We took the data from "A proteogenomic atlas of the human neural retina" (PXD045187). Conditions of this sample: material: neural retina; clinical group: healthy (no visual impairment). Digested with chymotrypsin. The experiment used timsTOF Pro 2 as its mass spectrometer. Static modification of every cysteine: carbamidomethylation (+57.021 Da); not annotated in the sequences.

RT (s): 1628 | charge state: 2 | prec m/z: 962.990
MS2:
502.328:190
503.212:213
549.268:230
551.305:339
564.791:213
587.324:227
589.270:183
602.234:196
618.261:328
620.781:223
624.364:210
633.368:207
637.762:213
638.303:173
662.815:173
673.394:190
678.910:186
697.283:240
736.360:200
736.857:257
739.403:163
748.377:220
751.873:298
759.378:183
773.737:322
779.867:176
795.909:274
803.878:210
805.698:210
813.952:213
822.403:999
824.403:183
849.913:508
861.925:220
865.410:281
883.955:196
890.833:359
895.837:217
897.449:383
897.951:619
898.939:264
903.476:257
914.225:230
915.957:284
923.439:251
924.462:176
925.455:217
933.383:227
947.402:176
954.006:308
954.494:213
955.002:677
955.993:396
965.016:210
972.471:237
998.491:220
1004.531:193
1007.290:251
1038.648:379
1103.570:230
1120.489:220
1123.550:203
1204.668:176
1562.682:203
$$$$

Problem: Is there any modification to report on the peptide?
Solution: Nope.

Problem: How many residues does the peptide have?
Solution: Residues: 17.

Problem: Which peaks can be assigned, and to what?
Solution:
| m/z | ion |
|---|---|
| 673.394 | y6 |
| 903.476 | y8 +TE |
| 1103.570 | y10 +TV |
| 849.913 | y15^2 |
| 822.403 | b7 |
| 923.439 | b8 +T |
| 1123.550 | b10 +VT |
| 748.377 | b13^2 +EDK |
| 861.925 | b15^2 +IN |
| 897.449 | b16^2 +A |
| 897.951 | y16-NH3^2 |
| 1004.531 | b9-H2O |
| 795.909 | b14-H2O^2 |
| 954.006 | precursor-H2O^2 |
| 954.494 | precursor-NH3^2 |

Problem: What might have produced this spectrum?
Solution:
1) ILHDDEVTVTEDKINAL - near certain

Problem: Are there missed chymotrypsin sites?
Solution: Cleavage did not occur after L2; the total is 1.

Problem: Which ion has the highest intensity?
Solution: The peak at m/z 822.403 is assigned to b7, which represents the first 7 residues (ILHDDEV), charge 1+.